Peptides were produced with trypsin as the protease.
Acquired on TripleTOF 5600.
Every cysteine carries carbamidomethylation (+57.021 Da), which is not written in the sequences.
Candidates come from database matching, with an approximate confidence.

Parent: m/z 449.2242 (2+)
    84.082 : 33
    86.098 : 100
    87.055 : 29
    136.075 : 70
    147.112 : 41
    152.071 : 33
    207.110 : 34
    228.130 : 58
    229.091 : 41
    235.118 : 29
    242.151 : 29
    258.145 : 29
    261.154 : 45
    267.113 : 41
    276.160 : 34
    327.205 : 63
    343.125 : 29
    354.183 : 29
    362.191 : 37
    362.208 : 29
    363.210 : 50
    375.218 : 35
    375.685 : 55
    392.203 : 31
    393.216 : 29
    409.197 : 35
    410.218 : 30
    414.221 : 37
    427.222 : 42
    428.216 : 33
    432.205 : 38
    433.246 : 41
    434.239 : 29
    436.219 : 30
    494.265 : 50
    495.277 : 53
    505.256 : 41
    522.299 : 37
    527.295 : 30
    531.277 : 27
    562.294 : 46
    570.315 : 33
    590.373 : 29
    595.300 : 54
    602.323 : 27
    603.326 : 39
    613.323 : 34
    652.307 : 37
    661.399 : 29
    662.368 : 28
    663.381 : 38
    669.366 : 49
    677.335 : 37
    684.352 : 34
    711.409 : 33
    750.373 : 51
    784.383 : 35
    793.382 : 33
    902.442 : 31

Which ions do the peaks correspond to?
147.112 y1, 276.160 y2, 375.218 y3, 522.299 y4, 669.366 y5, 392.203 y6(2+), 229.091 b2, 258.145 y2-H2O, 505.256 y4-NH3, 87.055 a1, 84.082 imm K-NH3

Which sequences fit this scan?
NNFFVEK (confidence 99%)

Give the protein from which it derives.
Ubiquitin carboxyl-terminal hydrolase 39 (USP39, Q53GS9), residues 460 to 466.

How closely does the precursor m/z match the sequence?
The calculated value is m/z 449.2269, and the resulting error is -6.0 ppm.